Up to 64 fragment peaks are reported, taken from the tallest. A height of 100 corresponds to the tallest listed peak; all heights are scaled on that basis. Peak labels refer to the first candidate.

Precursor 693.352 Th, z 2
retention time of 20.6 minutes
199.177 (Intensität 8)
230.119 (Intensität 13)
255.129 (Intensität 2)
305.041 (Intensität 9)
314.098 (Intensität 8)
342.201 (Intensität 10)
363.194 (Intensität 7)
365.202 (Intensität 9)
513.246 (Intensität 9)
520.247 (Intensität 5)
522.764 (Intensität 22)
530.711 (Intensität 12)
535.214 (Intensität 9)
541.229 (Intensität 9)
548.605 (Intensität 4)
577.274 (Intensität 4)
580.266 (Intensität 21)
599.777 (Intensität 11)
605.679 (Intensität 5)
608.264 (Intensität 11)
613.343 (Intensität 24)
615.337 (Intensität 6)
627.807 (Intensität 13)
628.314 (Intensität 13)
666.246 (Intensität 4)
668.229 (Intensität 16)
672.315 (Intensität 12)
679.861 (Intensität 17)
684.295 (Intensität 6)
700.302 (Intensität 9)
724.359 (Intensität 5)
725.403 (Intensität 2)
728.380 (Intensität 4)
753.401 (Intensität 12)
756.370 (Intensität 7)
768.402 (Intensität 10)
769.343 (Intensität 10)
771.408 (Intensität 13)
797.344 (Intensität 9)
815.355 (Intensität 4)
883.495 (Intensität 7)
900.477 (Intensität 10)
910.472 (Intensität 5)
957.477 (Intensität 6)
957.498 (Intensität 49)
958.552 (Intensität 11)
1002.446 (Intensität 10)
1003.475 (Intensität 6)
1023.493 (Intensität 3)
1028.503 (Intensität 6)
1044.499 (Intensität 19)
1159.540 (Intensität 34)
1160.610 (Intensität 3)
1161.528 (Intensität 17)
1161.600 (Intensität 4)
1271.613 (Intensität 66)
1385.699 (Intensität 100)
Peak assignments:
ion	m/z
a2	199.177
b3	342.201
y3	363.194
y10++	522.764
y11++	580.266
y5	613.343
y12-H2O++	627.807
y12-H2O++ isotope	628.314
b7	672.315
y7-H2O	753.401
y7	771.408
y9	957.477
b10	1023.493
y10	1044.499
y11	1159.540
precursor	1385.699
Top hit: LIDSGEGTHITSR - 99%
Modifications: none; Calculated mass: 1384.6947 Da; Bond coverage: 7 of 12; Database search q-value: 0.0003; Protein match: Tubulin polymerization promoting protein (A0A8C1T1B2); Protein positions: 99-111; Measured neutral mass: 1384.689 Da

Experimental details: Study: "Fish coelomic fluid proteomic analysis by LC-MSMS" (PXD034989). Enzyme used for proteolysis: trypsin. MS used: timsTOF Pro.